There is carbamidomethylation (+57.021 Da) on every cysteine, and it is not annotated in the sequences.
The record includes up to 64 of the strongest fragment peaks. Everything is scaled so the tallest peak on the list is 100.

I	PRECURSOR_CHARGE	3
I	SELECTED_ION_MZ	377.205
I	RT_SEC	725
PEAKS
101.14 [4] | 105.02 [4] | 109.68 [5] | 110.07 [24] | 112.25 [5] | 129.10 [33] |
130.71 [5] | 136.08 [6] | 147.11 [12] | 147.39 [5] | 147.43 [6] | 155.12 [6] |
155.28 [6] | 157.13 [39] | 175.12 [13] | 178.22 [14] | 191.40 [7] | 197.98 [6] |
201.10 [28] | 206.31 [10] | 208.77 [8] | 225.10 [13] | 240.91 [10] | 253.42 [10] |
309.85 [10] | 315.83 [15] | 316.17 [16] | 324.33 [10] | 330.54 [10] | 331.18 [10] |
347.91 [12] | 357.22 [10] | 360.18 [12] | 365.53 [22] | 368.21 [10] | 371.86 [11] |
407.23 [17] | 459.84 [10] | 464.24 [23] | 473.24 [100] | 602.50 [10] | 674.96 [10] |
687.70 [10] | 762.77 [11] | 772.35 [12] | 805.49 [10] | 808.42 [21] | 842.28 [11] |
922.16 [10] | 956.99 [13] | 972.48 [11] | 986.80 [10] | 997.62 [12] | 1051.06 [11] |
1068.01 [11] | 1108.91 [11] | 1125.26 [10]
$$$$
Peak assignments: 147.11 y1 +K | 407.23 y3 +PY | 808.42 y7 | 473.24 y8++ +H | 315.83 y8+++ | 129.10 y1-H2O | 464.24 y8-H2O++ | 157.13 a2 | 110.07 immonium H | 136.08 immonium Y | 316.17 y8+++ M+1
Putative IDs:
1) AIHSGEKPYK - 0.90
Mods: none
Formula: C51H80N14O15
Backbone bonds with an ion: 4 of 9
Order not shown by the fragments: A1-I2, S4-K7, P8-Y9

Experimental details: Recorded for this sample: run type: standard. Fragmentation | HCD. Origin: chemical peptide synthesis.